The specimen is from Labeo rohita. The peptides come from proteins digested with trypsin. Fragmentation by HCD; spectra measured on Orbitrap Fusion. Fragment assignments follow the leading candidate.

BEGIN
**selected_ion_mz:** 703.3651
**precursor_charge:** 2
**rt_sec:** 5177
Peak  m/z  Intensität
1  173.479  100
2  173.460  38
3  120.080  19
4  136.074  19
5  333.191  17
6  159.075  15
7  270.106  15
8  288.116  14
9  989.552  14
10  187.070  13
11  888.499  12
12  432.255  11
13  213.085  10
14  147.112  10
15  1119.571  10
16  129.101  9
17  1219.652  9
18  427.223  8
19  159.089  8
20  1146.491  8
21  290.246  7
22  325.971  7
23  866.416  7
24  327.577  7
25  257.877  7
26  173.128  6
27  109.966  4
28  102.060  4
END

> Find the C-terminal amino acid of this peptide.
Lysine (K).

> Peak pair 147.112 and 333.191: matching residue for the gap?
The difference is 186.079, which corresponds to tryptophan (W), residue mass 186.079.

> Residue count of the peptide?
12 residues in total.

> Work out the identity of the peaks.
y1 147.112, y2 333.191, y3 432.255, y7 888.499, y8 989.552, y10 1219.652, b2 187.070, b3 288.116, y1-H2O 129.101, b3-H2O 270.106, a2 159.075, imm W 159.089

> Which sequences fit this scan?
{"DATETTLELVWK": "99%"}

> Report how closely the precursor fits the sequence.
theoretical_mz=703.3641; error=+1.4 ppm.

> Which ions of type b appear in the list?
b2 and b3.

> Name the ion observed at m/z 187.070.
You are looking at b2 at m/z 187.070, which corresponds to the first 2 residues (DA), charge 1+.